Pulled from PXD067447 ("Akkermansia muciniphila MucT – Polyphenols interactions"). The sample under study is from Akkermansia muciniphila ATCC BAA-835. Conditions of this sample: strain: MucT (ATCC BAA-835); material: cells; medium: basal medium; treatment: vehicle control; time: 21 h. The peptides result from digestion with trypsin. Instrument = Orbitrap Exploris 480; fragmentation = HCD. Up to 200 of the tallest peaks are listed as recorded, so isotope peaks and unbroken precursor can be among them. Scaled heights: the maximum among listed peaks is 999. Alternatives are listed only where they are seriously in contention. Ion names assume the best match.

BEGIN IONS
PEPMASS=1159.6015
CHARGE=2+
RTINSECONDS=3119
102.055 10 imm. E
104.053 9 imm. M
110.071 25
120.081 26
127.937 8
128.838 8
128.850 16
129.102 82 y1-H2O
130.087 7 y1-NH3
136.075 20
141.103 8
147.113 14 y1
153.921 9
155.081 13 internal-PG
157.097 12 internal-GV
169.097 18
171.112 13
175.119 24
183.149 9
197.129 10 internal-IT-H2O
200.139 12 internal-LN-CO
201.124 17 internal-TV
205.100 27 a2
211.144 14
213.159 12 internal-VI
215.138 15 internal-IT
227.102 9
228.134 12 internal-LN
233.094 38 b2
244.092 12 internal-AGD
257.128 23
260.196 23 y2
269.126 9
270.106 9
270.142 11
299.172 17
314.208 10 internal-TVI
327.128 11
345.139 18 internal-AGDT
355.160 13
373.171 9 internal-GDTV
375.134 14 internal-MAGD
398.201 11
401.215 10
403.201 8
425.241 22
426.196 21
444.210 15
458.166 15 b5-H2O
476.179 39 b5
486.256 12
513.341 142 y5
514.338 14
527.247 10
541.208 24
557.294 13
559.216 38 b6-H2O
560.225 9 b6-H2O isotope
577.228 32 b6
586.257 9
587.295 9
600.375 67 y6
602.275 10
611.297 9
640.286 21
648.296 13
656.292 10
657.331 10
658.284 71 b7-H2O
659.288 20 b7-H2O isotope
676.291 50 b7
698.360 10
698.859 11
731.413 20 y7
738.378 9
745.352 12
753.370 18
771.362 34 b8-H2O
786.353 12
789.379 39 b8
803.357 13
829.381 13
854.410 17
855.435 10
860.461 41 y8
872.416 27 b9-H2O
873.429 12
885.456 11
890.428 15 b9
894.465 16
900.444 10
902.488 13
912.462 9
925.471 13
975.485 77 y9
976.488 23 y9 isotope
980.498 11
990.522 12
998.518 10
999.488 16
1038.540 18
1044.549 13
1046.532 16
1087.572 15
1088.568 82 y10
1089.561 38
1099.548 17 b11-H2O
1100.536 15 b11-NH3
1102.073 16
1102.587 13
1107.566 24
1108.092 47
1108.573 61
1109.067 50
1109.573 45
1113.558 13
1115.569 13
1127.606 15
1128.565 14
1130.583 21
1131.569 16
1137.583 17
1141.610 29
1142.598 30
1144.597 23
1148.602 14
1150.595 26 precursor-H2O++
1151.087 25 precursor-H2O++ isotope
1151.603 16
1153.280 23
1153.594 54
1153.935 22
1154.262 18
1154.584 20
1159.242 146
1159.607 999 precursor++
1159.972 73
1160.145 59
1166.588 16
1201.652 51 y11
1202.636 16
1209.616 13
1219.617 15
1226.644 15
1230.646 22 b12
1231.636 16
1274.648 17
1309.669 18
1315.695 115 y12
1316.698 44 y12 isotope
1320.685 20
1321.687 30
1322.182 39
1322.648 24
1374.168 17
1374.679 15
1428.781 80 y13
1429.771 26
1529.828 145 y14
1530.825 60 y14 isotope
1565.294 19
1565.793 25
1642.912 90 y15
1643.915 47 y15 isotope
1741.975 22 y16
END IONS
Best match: TMAGDTVITLNLIDEMSPGVLK (confidence 0.99)
Molecular formula: C100H172N24O34S2
Error: -1.1 ppm
Share of listed intensity explained: 58%
Bond coverage: 16 of 21
Protein: Beta sliding clamp (Amuc_0816, B2UQB4)
Residues: 329-350
Residues the ladder does not order: T1-M2, A3-D5, P18-V20